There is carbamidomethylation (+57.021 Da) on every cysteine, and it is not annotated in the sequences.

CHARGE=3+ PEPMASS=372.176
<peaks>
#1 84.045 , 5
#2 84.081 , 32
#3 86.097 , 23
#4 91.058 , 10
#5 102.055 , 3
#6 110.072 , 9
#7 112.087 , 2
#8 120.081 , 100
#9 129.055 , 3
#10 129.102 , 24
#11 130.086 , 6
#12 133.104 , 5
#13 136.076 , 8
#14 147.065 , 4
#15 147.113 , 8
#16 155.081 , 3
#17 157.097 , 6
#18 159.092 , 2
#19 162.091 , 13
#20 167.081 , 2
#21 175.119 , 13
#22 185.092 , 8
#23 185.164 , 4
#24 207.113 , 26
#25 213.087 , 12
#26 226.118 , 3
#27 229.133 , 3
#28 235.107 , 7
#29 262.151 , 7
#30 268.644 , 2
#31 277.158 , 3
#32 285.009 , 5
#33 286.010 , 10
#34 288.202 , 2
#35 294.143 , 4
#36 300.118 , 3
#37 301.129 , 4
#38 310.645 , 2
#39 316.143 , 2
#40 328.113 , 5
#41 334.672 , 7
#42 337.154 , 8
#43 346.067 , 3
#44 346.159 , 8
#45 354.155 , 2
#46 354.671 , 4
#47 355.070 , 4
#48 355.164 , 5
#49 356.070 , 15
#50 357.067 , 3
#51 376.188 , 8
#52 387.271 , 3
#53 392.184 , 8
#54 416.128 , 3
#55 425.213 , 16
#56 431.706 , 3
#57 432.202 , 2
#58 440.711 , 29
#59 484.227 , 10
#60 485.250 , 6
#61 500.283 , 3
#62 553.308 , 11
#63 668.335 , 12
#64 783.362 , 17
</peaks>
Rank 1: FSPDDKYSR
Conf.: confident, 99%
Mods: none
Theoretical neutral mass: 1113.5091 Da
Share of listed intensity explained: 61%
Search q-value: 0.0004
From protein: H/ACA ribonucleoprotein complex subunit 3 (Nop10, Q9CQS2)
Location: 35-43
Measured neutral mass: 1113.506 Da
Peak identities: imm(K-NH3) (84.081), imm(R-NH3) (112.087), imm(F) (120.081), imm(Y) (136.076), SP-CO internal (157.097), SP-H2O internal (167.081), y1 (175.119), SP internal (185.092), a2 (207.113), PD internal (213.087), b2 (235.107), y2 (262.151), y4-NH3^2 (268.644), y4^2 (277.158), y7^3 (294.143), SPD internal (300.118), PDD internal (328.113), y5^2 (334.672), y6^2 (392.184), y3 (425.213), y7-H2O^2 (431.706), y7-NH3^2 (432.202), y7^2 (440.711), y8^2 (484.227), y4 (553.308), y5 (668.335), y6 (783.362)

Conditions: Sample origin: Mus musculus. Sample details: strain: B16F10; material: cells; genotype: stable expression of TurboID-MFN2; extract: streptavidin pull-down of biotinylated proteins. The peptides come from proteins digested with trypsin. Spectra were acquired by HCD fragmentation; the instrument was Q Exactive.